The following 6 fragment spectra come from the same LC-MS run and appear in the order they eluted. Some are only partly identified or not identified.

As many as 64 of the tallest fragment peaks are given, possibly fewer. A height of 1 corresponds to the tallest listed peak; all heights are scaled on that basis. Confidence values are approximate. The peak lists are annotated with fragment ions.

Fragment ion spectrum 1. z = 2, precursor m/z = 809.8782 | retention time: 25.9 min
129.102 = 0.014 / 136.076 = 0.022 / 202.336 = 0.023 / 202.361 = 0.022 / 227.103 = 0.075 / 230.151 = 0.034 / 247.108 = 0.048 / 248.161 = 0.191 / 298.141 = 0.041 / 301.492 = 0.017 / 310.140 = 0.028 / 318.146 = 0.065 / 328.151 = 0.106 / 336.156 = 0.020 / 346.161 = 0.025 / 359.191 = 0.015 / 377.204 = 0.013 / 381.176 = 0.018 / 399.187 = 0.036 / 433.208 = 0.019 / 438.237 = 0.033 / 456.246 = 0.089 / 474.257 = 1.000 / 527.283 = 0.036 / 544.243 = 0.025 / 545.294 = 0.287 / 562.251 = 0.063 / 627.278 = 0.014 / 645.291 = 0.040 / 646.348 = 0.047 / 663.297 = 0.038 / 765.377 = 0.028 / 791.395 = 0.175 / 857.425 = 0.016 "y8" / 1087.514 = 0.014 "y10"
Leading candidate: SVTNETETTAAHNSR as its M+1 isotope
Estimated confidence: 60%
Lower-ranked matches: KMEQQRQQEEER, probability 10%
Observed mass: 1617.742 Da (M+1 peak)

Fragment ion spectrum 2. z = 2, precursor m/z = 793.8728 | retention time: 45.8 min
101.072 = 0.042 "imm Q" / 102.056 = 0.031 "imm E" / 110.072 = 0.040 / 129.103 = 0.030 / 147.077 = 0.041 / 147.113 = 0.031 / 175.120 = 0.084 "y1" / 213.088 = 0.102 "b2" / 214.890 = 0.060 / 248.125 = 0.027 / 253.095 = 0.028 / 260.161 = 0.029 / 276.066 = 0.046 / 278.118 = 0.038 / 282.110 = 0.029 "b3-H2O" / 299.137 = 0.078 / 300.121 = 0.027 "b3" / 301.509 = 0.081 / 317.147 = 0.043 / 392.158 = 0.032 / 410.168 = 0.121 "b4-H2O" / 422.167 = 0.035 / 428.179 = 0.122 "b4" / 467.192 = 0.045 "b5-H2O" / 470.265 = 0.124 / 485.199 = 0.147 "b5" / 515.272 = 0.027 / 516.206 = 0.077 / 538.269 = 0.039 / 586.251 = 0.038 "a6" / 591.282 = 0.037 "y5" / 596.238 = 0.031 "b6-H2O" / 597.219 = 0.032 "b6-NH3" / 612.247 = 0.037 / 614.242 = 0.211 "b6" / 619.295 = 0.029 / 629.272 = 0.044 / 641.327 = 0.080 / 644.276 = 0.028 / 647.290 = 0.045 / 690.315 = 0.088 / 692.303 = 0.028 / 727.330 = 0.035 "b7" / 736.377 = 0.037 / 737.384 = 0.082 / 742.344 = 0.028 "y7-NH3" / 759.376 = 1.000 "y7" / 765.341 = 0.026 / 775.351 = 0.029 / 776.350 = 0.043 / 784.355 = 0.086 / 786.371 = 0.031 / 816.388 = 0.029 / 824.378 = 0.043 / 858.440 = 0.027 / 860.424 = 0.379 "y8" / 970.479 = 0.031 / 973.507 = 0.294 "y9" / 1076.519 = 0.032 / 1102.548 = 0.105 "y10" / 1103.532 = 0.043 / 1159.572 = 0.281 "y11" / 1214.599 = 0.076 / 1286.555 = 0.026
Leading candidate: (+26)-EGSQGELTPANSQSR
Estimated confidence: 90%
Lower-ranked matches: nothing close
Theoretical neutral mass: 1585.7332 Da | Bond coverage: 9 of 14 | Observed mass: 1585.731 Da | Residues whose order the peaks leave open: E1-G2, P9-A10, N11-S14

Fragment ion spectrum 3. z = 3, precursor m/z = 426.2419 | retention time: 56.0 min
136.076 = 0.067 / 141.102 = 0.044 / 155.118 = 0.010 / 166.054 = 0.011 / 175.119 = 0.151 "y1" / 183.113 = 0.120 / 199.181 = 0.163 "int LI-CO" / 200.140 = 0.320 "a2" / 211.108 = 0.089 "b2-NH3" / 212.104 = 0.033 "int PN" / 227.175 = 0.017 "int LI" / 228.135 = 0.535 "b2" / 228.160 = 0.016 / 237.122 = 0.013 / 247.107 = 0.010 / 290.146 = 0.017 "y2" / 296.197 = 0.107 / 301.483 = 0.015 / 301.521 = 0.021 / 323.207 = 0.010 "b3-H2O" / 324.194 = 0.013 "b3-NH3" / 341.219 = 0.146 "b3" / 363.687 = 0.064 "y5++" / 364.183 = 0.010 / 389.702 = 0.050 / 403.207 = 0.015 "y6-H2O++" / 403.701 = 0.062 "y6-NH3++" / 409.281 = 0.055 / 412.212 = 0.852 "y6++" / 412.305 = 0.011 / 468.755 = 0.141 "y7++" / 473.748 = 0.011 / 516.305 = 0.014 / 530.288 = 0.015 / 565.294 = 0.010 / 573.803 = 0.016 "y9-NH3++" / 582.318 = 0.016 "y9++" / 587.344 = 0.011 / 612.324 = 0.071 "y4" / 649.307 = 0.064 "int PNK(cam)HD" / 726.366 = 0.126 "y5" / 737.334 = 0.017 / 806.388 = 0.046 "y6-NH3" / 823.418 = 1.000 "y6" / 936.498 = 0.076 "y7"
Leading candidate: INLIPNK(cam)HDR
Estimated confidence: 50%
Lower-ranked matches: INLIPNKH(cam)DR, probability 25%
Observed mass: 1275.704 Da

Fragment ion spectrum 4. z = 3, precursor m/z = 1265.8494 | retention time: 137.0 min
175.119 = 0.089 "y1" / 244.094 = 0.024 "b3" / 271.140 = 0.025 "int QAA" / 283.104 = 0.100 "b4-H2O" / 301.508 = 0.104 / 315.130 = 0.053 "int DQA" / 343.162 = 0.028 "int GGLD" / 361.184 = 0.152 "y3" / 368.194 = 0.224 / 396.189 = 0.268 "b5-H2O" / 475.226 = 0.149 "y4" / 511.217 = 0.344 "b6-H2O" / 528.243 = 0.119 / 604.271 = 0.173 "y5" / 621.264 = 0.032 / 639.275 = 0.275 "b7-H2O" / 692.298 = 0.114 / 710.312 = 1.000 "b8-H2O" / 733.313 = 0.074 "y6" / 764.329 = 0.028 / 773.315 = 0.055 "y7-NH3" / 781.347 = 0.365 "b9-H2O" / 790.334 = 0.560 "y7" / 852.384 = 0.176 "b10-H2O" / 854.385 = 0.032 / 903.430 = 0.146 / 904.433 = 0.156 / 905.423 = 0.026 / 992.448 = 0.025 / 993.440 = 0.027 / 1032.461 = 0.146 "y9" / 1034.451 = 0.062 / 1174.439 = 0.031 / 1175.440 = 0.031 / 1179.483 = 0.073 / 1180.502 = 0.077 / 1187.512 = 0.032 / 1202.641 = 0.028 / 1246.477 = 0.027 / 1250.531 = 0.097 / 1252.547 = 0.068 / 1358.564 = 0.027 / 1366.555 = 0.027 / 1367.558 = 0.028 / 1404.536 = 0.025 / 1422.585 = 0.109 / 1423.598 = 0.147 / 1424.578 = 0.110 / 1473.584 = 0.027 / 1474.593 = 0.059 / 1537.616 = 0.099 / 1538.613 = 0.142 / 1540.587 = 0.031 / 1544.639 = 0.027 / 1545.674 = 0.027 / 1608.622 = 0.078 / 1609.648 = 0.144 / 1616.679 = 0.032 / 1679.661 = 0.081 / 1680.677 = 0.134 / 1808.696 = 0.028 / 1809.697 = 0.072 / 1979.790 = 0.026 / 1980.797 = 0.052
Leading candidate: Q(deam)GGGLDQAAASAAEDDDEEGLEAADGDAMELGEENGER as its M+2 isotope
Estimated confidence: 45%
Lower-ranked matches: QGGGLDQ(deam)AAASAAEDDDEEGLEAADGDAMELGEENGER as its M+2 isotope, probability 5%; QGGGLDQAAASAAEDDDEEGLEAADGDAMELGEENGER as its M+3 isotope, probability 5%
Observed mass: 3794.526 Da (M+2 peak)

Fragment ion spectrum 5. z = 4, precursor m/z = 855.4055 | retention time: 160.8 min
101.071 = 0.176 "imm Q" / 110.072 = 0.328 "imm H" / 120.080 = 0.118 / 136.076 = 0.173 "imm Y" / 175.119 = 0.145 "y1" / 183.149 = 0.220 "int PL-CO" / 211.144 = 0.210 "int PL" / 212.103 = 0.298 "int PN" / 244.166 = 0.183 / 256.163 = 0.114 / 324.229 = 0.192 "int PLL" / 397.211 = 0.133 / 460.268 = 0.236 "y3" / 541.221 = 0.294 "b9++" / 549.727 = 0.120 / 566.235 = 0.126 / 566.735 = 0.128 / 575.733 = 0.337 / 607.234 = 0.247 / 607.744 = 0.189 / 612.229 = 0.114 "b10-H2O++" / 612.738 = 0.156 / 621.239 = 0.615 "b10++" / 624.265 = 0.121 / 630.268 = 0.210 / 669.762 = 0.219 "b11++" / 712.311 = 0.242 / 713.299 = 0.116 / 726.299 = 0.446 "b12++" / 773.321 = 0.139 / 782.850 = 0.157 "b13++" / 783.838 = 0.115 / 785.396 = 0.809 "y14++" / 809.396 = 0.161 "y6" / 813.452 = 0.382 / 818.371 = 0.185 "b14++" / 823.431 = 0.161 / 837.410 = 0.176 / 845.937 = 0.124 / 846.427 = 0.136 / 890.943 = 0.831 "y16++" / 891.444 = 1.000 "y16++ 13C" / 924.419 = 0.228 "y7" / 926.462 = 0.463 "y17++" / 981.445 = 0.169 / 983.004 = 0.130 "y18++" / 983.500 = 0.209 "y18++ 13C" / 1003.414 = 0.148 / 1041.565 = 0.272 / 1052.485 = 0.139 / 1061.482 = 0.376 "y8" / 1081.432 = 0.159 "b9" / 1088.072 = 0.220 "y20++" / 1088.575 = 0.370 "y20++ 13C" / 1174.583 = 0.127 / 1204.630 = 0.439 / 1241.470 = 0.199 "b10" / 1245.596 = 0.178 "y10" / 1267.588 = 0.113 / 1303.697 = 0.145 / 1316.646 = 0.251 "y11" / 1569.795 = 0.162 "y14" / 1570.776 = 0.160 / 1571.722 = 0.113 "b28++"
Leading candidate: HSTVHM(ox)DEQC(cam)PLLAPNPGVAAIHDYADWVR as its M+3 isotope
Estimated confidence: 99%
Lower-ranked matches: nothing close
Formula: C149H223N43O46S2 | Theoretical neutral mass: 3414.5874 Da | Bond coverage: 15 of 29 | Observed mass: 3417.593 Da (M+3 peak) | Residues whose order the peaks leave open: H1-Q9, P15-N16, P17-V19, A21-I22, Y25-D27

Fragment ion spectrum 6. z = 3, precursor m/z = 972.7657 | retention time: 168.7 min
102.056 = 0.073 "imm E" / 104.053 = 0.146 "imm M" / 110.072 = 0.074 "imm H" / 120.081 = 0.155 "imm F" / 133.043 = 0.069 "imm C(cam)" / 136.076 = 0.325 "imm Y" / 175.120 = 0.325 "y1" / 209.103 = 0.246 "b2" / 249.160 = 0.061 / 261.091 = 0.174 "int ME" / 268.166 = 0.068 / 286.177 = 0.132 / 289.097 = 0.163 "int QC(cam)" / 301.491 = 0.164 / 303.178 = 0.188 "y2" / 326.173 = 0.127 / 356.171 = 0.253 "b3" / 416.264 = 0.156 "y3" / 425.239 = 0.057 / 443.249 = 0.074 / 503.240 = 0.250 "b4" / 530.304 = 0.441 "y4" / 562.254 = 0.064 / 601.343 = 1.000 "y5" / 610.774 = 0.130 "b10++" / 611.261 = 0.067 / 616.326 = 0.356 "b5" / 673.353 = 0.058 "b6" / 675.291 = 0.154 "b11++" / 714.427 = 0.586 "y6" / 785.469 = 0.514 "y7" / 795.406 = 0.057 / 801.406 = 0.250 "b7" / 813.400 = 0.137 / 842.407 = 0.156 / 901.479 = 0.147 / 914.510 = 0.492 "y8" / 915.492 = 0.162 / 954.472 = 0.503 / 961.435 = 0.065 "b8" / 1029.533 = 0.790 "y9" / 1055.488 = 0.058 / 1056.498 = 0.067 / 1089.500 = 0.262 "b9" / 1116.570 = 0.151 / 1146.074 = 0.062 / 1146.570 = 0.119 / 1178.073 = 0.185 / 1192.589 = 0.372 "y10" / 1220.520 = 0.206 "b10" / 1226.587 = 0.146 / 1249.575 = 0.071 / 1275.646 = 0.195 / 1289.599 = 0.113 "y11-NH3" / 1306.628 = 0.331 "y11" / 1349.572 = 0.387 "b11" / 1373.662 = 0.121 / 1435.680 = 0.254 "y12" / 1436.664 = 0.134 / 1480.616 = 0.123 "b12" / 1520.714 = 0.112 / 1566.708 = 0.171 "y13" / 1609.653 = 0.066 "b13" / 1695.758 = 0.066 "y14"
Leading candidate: AHFFLGQC(cam)QMEMENYDEAIANLQR as its M+1 isotope
Estimated confidence: 99%
Lower-ranked matches: nothing close
Formula: C125H187N35O40S3 | Theoretical neutral mass: 2914.2837 Da | Bond coverage: 22 of 23 | Observed mass: 2915.275 Da (M+1 peak) | Residues whose order the peaks leave open: A1-H2

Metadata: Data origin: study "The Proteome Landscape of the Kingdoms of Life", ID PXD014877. The sample: organism: Gallus gallus; fraction: high-pH fraction 7. Proteolysis was carried out with trypsin. Instrument used: Q Exactive. Fragmentation used: HCD.